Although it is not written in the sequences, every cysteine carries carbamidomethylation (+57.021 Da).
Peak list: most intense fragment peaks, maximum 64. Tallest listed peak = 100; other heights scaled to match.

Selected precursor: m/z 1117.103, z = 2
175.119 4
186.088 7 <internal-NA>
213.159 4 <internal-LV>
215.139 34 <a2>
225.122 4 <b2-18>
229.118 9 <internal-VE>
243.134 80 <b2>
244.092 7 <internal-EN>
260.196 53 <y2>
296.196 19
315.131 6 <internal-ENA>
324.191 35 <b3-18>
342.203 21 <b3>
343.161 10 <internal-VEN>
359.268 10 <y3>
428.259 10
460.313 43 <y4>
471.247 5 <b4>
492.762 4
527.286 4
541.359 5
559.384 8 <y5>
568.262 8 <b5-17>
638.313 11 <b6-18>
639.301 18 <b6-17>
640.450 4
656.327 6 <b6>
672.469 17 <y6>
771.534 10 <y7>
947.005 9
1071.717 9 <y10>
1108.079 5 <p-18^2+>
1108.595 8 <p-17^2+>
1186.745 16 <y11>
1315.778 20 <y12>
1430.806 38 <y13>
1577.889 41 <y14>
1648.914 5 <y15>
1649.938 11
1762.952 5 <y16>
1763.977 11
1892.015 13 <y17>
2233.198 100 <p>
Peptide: ELVENAFDEDATKVLVTVLK, probability 99%
Modified residues: none
Molecular formula: C100H165N23O34
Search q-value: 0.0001
Protein match: Uncharacterized protein (NVIE_005330, A0A060HDC1)
Organism: Nitrososphaera viennensis
Measured neutral mass: 2232.191 Da

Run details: The sample was sourced from Nitrososphaera viennensis EN76. Proteins were digested with trypsin. Acquired on Q Exactive Plus. Multiply charged fragments may be listed at their singly charged m/z, since the data were charge-deconvoluted.